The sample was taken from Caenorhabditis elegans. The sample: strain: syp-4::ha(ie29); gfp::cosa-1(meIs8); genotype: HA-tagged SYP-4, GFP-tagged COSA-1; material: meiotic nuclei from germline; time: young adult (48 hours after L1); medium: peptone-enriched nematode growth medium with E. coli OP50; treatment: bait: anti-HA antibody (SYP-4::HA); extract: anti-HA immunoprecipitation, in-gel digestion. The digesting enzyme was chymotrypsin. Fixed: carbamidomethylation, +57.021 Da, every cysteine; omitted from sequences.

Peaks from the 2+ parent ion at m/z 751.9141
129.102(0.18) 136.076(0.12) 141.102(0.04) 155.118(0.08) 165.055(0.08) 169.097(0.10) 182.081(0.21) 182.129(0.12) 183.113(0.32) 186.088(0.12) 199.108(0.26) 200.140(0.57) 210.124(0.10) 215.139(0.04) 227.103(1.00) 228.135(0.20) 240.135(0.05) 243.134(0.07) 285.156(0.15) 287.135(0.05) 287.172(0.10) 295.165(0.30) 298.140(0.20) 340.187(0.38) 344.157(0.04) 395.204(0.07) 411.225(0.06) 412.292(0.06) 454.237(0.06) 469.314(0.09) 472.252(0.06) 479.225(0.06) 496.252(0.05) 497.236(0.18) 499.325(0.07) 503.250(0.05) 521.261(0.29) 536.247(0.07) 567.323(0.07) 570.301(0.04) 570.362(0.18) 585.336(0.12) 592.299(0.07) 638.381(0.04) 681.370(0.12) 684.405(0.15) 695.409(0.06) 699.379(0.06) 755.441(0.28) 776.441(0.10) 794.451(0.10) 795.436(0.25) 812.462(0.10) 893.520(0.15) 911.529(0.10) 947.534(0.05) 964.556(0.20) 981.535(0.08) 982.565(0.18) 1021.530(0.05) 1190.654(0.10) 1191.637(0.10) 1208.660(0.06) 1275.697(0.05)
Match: QVGQTGKIVAPELY
Confidence in the match: 99%
Theoretical neutral mass: 1501.8140 Da
Mass error: -0.3 ppm
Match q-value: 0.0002
Taxon: Caenorhabditis elegans
Precursor neutral mass: 1501.814 Da
Peptide ends: one end was not made by the enzyme
Labelled peaks: 182.081: y1 | 295.165: y2 | 521.261: y4 | 592.299: y5 | 1275.697: y12 | 228.135: b2 | 285.156: b3 | 699.379: b7 | 812.462: b8 | 911.529: b9 | 982.565: b10 | 1208.660: b12 | 503.250: y4-H2O | 210.124: b2-H2O | 395.204: b4-H2O | 496.252: b5-H2O | 497.236: b5-NH3 | 681.370: b7-H2O | 794.451: b8-H2O | 795.436: b8-NH3 | 893.520: b9-H2O | 964.556: b10-H2O | 1190.654: b12-H2O | 1191.637: b12-NH3 | 200.140: a2 | 141.102: int(AP-CO) | 169.097: int(AP) | 186.088: int(GQ) | 199.108: int(PE-CO) | 215.139: int(EL-CO) | 227.103: int(PE) | 243.134: int(EL) | 287.135: int(GQT) | 287.172: int(TGK) | 298.140: int(APE) | 340.187: int(PEL) | 344.157: int(GQTG) | 411.225: int(APEL) | 412.292: int(KIVA) | 136.076: imm(Y)